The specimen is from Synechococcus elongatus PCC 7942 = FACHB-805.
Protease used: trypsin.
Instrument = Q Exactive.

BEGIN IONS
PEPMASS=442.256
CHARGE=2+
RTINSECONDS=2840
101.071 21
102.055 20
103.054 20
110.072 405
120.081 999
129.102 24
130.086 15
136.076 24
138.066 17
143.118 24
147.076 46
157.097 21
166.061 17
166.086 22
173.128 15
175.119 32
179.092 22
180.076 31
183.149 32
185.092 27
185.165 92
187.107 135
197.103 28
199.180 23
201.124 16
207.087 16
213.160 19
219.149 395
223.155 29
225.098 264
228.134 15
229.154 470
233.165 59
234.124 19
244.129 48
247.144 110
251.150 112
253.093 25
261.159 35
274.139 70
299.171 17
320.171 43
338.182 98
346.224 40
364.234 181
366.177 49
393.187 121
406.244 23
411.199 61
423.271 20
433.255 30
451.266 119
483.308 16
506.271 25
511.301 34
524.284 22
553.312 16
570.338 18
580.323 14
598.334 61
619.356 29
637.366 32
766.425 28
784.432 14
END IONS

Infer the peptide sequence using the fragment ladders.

For the precursor at m/z 442.256 in charge state 2+, the neutral mass is 882.497 Da.

Start at 19.018 (water plus a proton) and follow the y series from the C-terminus:
y2 187.107: +168.089 = a gap that may be A + P (this step gives no order)
y3 274.139: +87.032 = S
y4 411.199: +137.060 = H
y5 524.284: +113.085 = L/I
y6 637.366: +113.082 = L/I
y7 784.432: +147.066 = F
From the last y ion to the intact peptide (MH+): 99.07 = V

Putting the steps together: VFLLHS[gap 168.089]. This is not a full sequence. L stands for leucine or isoleucine, which have the same mass.

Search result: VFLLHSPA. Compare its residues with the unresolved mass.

- PA: calculated 168.090, observed 168.089
The whole peptide comes to 882.496 Da, against 882.497 measured.

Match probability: 99%
Labelled peaks: immonium H at 110.07; immonium F at 120.08; SP-CO internal at 157.10; SP internal at 185.09; y2 at 187.11; HS-CO internal at 197.10; HS-H2O internal at 207.09; a2 at 219.15; LH-CO internal at 223.16; HS internal at 225.10; FL-CO internal at 233.17; b2 at 247.14; LH internal at 251.15; FL internal at 261.16; y3 at 274.14; LHS-H2O internal at 320.17; LHS internal at 338.18; LLH internal at 364.23; y4-H2O at 393.19; y4 at 411.20; LLHS internal at 451.27; y5-H2O at 506.27; FLLH internal at 511.30; y5 at 524.28; y6-H2O at 619.36; y6 at 637.37; y7-H2O at 766.43; y7 at 784.43